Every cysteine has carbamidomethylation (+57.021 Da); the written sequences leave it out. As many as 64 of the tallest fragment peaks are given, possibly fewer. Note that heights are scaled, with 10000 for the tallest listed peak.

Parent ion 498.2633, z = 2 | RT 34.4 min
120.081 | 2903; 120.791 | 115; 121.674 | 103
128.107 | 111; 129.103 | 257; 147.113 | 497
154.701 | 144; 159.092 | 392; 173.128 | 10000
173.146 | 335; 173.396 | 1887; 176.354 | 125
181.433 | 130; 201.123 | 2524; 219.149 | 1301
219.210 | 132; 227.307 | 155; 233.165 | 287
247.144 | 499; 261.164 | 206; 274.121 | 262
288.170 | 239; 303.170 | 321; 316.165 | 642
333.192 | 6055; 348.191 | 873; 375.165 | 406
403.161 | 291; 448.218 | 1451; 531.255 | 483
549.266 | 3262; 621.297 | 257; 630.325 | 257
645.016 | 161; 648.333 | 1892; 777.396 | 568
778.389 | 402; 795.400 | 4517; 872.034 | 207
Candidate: SLFVTN(deam)WK
Estimated probability: 99%
Modified residues: deamidation on N6; Calculated monoisotopic mass: 994.5124 Da; Mass error: -0.3 ppm; Backbone bonds with an ion: 6 of 7; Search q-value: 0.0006; From protein: Cytochrome bc1 complex Rieske iron-sulfur subunit (aioB, A0A0D8FXA0); Protein's organism: Ferrimicrobium acidiphilum
Labelled peaks: y1 = 147.113 | y2 = 333.192 | y3 = 448.218 | y4 = 549.266 | y5 = 648.333 | y6 = 795.400 | b2 = 201.123 | b3 = 348.191 | y1-H2O = 129.103 | y2-NH3 = 316.165 | y4-H2O = 531.255 | y5-H2O = 630.325 | y6-H2O = 777.396 | a2 = 173.128 | FV-CO internal = 219.149 | FV internal = 247.144 | TN(deam)W internal = 403.161 | imm. F = 120.081 | imm. W = 159.092

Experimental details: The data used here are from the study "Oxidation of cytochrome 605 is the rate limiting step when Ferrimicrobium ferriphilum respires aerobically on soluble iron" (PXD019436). Sample origin: Ferrimicrobium acidiphilum DSM 19497. Experimental condition: run type: fraction series; strain: DSM 19497; material: cells; fraction: basic reverse phase fraction 11. Digestion was done with trypsin. Note that the data were acquired on Orbitrap Fusion with HCD fragmentation.